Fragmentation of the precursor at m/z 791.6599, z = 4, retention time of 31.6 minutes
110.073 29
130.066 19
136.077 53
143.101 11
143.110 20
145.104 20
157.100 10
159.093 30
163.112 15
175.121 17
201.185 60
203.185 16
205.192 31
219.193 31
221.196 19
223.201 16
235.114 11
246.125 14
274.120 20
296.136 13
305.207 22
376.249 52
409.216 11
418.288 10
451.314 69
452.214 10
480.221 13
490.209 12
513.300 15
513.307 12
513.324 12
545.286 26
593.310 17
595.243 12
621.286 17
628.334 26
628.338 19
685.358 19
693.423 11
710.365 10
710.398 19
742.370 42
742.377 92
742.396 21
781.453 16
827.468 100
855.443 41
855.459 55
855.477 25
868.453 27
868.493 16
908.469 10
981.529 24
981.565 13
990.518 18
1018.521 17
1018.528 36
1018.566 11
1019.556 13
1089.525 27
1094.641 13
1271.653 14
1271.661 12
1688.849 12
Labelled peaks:
451.314 → y1 +K[iTRAQ8plex]
710.398 → y4 +SGD
868.453 → y6 +SA
981.565 → y7 +L
1094.641 → y8 +L
1688.849 → y14
376.249 → b1 +[iTRAQ8plex]-A
513.307 → b2 +H
628.334 → b3 +D
685.358 → b4 +G
742.377 → b5 +G
855.459 → b6 +I
1018.528 → b7 +Y
545.286 → b8²⁺ +A
1271.661 → b10-H2O
827.468 → a6
296.136 → int(GTH)
409.216 → int(GTHL)
110.073 → immonium H
136.077 → immonium Y
159.093 → immonium W
Assignment: [iTRAQ8plex]-AHDGGIYAISWSPDGTHLLSASGDK[iTRAQ8plex] (secure)
Modified residues: an iTRAQ 8-plex tag on the N-terminus and an iTRAQ 8-plex tag on K25 | Mass error: -2.9 ppm | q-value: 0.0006 | Source protein: WD repeat domain 1 (WDR1, A0ABI7ZXA9) | Organism: Felis catus

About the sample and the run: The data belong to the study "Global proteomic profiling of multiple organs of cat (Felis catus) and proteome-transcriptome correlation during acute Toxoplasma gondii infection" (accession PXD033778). Source organism: Felis catus. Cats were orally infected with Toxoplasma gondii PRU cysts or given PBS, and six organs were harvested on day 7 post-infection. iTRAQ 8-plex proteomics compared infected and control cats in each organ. Conditions of this sample: time: 7 days post-infection. Enzymatic digestion was performed using trypsin. The peptides were measured on TripleTOF 5600.